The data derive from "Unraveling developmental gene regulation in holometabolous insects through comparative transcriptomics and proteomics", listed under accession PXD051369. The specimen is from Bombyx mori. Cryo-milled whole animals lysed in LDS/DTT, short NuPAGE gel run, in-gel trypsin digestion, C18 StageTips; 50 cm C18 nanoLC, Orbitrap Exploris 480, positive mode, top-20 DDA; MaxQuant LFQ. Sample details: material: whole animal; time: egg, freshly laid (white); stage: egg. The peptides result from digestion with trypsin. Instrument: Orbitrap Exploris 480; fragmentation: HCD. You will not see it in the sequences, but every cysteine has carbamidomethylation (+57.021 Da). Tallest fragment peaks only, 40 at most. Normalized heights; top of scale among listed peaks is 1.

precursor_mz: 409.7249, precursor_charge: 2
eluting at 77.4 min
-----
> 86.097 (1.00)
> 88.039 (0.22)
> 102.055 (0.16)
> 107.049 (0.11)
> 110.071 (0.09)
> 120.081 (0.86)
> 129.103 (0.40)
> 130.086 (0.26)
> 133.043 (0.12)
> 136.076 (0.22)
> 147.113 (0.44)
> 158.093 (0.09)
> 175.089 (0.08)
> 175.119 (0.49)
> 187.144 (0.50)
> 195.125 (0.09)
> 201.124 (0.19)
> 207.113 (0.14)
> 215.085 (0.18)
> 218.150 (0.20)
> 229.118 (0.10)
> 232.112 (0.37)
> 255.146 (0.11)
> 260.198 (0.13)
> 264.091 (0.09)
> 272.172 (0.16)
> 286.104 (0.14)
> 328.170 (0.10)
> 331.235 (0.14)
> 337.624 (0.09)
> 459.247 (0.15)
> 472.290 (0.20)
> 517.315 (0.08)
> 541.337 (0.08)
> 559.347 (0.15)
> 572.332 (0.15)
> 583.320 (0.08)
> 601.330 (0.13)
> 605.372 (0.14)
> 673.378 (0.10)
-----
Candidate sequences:
#1 CVELGIK (98%)
Molecular formula: C35H63N9O11S
Calculated monoisotopic mass: 817.4368 Da
Error: -1.9 ppm
Backbone bonds with an ion: 3 of 6
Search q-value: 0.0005
Species: Bombyx mori
Observed mass: 817.435 Da
Order not fixed by the main ion series: C1-V2, E3-G5
Peak identities:
-----
> 86.097 (1.00) = L/I immonium
> 88.039 (0.22) = unassigned
> 102.055 (0.16) = E immonium
> 107.049 (0.11) = unassigned
> 110.071 (0.09) = unassigned
> 120.081 (0.86) = unassigned
> 129.103 (0.40) = y1-H2O
> 130.086 (0.26) = y1-NH3
> 133.043 (0.12) = a1
> 136.076 (0.22) = unassigned
> 147.113 (0.44) = y1
> 158.093 (0.09) = unassigned
> 175.089 (0.08) = unassigned
> 175.119 (0.49) = unassigned
> 187.144 (0.50) = unassigned
> 195.125 (0.09) = unassigned
> 201.124 (0.19) = unassigned
> 207.113 (0.14) = unassigned
> 215.085 (0.18) = unassigned
> 218.150 (0.20) = unassigned
> 229.118 (0.10) = unassigned
> 232.112 (0.37) = a2
> 255.146 (0.11) = unassigned
> 260.198 (0.13) = y2
> 264.091 (0.09) = unassigned
> 272.172 (0.16) = unassigned
> 286.104 (0.14) = unassigned
> 328.170 (0.10) = unassigned
> 331.235 (0.14) = unassigned
> 337.624 (0.09) = unassigned
> 459.247 (0.15) = unassigned
> 472.290 (0.20) = unassigned
> 517.315 (0.08) = unassigned
> 541.337 (0.08) = y5-H2O
> 559.347 (0.15) = y5
> 572.332 (0.15) = unassigned
> 583.320 (0.08) = unassigned
> 601.330 (0.13) = unassigned
> 605.372 (0.14) = unassigned
> 673.378 (0.10) = unassigned
-----